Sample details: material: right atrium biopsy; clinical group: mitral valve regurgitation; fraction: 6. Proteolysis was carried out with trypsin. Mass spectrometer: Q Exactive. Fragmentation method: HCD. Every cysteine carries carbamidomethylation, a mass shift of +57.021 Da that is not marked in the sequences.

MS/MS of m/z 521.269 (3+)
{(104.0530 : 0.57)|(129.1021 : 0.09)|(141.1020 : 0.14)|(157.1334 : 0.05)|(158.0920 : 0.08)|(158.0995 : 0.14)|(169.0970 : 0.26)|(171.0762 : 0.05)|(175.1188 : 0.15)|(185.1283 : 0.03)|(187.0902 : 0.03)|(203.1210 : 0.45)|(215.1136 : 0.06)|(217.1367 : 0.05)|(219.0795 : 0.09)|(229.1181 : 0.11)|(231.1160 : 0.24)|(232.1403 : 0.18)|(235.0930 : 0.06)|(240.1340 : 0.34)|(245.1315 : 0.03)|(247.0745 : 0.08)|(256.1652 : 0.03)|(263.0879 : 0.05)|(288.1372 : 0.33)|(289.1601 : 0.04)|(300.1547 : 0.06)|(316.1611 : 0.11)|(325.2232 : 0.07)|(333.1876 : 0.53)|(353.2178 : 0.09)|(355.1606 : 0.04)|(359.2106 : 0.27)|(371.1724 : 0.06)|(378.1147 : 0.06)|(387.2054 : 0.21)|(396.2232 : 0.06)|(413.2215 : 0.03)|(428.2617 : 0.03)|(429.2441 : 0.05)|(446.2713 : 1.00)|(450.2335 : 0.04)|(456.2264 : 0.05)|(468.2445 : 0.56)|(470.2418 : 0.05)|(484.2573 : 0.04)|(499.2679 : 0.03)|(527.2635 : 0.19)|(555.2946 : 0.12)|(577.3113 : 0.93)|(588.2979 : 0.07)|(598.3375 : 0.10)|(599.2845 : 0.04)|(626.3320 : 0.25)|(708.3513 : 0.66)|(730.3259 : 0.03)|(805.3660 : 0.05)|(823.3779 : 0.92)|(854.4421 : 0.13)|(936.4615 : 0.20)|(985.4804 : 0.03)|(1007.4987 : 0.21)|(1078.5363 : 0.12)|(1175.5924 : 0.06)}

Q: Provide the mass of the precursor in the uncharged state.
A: 1560.785 Da, the result of (m/z minus 1.00728) times 3.

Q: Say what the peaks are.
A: y1 +R 175.12, y2 +G 232.14, y3 +T 333.19, y4 +L 446.27, y5 +M 577.31, y5(2+) 289.16, y6 +M 708.35, y7 +D 823.38, y8 +L 936.46, y9 +A 1007.50, y10 +A 1078.54, y11 +P 1175.59, y11(2+) 588.30, b2 +MV 231.12, b3 +G 288.14, b4 +V 387.21, b5 +P 484.26, b6 +A 555.29, b7 +A 626.33, b9 +LD 854.44, b10 +M 985.48, y1-NH3 158.09, y2-NH3 215.11, y3-NH3 316.16, y4-H2O 428.26, y4-NH3 429.24, y7-H2O 805.37, a2 203.12, a4 359.21, a7 598.34, int PA-CO 141.10, int AL-CO 157.13, int PA 169.10, int AL 185.13, int ML-CO 217.14, int DM-CO 219.08, int LD 229.12, int MM-CO 235.09, int PAA 240.13, int ML 245.13, int DM 247.07, int VGV 256.17, int MM 263.09, int ALD 300.15, int VGVP 353.22, int DMM 378.11, int PAALD 468.24, int PAALDM 599.28, imm(M) 104.05

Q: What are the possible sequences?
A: MVGVPAALDMMLTGR
Reliability: firm, 99%

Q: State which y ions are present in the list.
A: y1, y2, y3, y4, y5, y6, y7, y8, y9, y10 and y11.